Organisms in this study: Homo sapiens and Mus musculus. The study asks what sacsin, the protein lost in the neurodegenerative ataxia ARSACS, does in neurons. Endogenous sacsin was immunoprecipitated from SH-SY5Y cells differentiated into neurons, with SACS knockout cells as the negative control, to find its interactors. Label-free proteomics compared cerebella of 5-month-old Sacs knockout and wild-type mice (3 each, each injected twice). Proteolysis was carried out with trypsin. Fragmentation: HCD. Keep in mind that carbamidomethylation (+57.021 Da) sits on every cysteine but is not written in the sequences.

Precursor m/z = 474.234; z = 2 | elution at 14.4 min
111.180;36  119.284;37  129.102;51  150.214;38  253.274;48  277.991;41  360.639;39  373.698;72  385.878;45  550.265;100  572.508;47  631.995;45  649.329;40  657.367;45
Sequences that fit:
1) KDGPLDM[Oxidation]R, 60%
Observed mass: 946.453 Da
Matched peaks:
550.265	y4